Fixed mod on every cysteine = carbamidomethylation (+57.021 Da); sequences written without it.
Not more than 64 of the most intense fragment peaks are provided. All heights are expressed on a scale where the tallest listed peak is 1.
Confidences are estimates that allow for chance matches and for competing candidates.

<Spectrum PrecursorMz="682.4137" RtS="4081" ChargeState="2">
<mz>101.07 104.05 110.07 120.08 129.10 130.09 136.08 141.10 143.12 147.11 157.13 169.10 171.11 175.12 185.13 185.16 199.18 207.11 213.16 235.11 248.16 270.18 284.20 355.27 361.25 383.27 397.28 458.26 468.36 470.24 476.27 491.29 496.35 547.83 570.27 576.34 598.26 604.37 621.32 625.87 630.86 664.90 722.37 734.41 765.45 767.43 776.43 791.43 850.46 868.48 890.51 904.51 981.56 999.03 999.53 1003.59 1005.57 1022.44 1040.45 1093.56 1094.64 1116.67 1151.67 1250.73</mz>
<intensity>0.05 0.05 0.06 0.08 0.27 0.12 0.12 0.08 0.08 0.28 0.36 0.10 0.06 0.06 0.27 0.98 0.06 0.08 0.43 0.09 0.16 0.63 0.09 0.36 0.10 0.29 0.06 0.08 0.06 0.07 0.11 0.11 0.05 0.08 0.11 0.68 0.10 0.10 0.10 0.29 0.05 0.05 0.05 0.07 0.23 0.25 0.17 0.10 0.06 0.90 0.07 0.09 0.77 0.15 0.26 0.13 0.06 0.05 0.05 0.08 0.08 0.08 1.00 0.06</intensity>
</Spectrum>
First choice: LVGLITYKDITK, very high
Mods: none
Elemental formula: C64H110N14O18
Calculated mass: 1362.8123 Da
Mass error: +0.4 ppm
Backbone bonds with an ion: 11 of 11
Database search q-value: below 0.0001
Protein's organism: Bacteroides intestinalis
Residues the ladder does not order: none
Ion assignments:
129.10 → y1-H2O
130.09 → y1-NH3
136.08 → Imm-Y
143.12 → GL-CO internal
147.11 → y1
171.11 → GL internal
185.16 → a2
213.16 → b2
248.16 → y2
270.18 → b3
284.20 → GLI internal
355.27 → a4
361.25 → y3
383.27 → b4
458.26 → y4-H2O
468.36 → a5
476.27 → y4
491.29 → y8^2+
496.35 → b5
547.83 → y9^2+
576.34 → y10^2+
604.37 → y5
625.87 → y11^2+
767.43 → y6
850.46 → y7-H2O
868.48 → y7
981.56 → y8
1003.59 → b9
1094.64 → y9
1116.67 → b10
1151.67 → y10
1250.73 → y11

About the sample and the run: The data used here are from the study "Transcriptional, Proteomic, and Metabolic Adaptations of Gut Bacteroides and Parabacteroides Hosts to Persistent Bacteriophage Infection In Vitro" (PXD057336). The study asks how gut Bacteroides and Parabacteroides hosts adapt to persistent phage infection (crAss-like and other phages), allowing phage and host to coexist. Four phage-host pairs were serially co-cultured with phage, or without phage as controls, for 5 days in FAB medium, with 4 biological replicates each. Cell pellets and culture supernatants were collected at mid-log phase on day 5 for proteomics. The protein sample was treated with trypsin for digestion. Data were collected with HCD fragmentation on Orbitrap Exploris 480.